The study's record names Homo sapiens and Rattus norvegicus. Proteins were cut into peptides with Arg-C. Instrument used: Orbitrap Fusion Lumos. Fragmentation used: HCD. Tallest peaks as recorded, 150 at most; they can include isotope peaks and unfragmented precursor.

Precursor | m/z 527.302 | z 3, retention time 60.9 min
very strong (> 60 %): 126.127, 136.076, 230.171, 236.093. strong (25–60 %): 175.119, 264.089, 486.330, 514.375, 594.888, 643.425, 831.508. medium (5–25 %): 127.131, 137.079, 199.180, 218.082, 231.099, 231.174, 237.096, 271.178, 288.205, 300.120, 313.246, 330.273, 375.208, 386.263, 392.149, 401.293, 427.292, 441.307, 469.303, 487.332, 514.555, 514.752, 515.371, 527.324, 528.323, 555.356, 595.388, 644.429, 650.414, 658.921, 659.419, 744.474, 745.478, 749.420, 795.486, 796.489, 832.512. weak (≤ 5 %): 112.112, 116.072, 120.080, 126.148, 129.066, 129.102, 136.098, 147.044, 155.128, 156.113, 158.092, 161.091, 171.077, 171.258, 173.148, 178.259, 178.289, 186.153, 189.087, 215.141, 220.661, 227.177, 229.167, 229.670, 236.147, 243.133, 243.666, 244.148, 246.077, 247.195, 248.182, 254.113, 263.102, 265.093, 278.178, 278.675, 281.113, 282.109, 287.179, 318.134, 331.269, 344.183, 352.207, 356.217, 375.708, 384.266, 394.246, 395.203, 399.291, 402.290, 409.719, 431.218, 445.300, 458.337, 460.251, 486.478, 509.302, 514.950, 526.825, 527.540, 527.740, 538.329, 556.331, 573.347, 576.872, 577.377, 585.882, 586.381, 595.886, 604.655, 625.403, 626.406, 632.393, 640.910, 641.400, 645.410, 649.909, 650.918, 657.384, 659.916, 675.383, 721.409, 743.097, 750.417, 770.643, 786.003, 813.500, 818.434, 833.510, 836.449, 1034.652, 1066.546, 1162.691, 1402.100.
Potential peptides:
- (+229.16)-YQK(+100.02)STELLIR - 85%
- something else - 15%
Modified residues: a TMT 6/10/11-plex tag on the N-terminus and succinylation on K3 | Molecular formula: C68[13C]4H119N16[15N]O22 | Monoisotopic mass: 1578.8820 Da | Matched intensity: 41% | Backbone bonds with an ion: 7 of 9 | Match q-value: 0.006 | Residues whose order the peaks leave open: Y1-K3
Fragment annotation: 175.119: y1, 288.205: y2, 401.293: y3, 514.375: y4, 643.425: y5, 744.474: y6, 831.508: y7, 749.420: b3, 375.208: b3²⁺, 836.449: b4, 1066.546: b6, 158.092: y1-NH3, 271.178: y2-NH3, 384.266: y3-NH3, 625.403: y5-H2O, 813.500: y7-H2O, 818.434: b4-H2O, 409.719: b4-H2O²⁺, 460.251: b5-H2O²⁺, 721.409: a3, 318.134: internal-STE, 431.218: internal-STEL, 136.076: imm(Y), 126.127: reporter, 127.131: reporter, 137.079: imm(Y) 13C, 375.708: b3²⁺ 13C, 626.406: y5-H2O 13C, 644.429: y5 13C, 745.478: y6 13C, 750.417: b3 13C, 832.512: y7 13C, 833.510: y7 13C2